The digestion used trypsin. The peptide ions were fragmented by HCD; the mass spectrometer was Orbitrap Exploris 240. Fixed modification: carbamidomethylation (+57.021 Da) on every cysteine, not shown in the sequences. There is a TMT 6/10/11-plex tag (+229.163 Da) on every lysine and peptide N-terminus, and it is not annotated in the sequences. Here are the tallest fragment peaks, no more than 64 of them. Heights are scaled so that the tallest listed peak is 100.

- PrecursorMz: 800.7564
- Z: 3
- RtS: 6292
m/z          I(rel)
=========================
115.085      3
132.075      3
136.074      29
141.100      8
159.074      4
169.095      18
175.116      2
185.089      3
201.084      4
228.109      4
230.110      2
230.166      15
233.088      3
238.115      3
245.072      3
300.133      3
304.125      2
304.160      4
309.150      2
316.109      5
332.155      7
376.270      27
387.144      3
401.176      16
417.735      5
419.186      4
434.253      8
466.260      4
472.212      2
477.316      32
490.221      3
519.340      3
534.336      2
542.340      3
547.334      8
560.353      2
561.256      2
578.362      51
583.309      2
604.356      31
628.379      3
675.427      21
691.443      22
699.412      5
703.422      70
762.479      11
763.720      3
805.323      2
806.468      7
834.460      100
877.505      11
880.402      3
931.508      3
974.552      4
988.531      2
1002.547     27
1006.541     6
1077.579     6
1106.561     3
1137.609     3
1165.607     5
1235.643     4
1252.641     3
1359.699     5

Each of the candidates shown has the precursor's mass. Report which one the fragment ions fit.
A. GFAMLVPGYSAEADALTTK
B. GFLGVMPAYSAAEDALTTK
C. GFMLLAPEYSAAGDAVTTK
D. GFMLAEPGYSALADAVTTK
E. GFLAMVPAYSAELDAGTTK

B, namely GFLGVMPAYSAAEDALTTK.

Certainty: 99%
Matched peaks: {"136.074": "Imm-Y", "141.100": "PA-28 internal", "159.074": "SA internal", "169.095": "PA internal", "201.084": "AE internal", "230.110": "SAA internal", "230.166": "intact tag", "245.072": "ED internal", "300.133": "MPA internal", "316.109": "AED internal", "332.155": "PAY internal", "376.270": "y_1", "387.144": "AAED internal", "419.186": "PAYS internal", "434.253": "b_2", "477.316": "y_2", "490.221": "PAYSA internal", "519.340": "a_3", "547.334": "b_3", "560.353": "y_3-18", "561.256": "PAYSAA internal", "578.362": "y_3", "604.356": "b_4", "675.427": "a_5", "691.443": "y_4", "703.422": "b_5", "762.479": "y_5", "806.468": "a_6", "834.460": "b_6", "877.505": "y_6", "931.508": "b_7", "974.552": "a_8", "988.531": "y_7-18", "1002.547": "b_8", "1006.541": "y_7", "1077.579": "y_8", "1137.609": "a_9", "1165.607": "b_9", "1235.643": "y_10", "1252.641": "b_10"}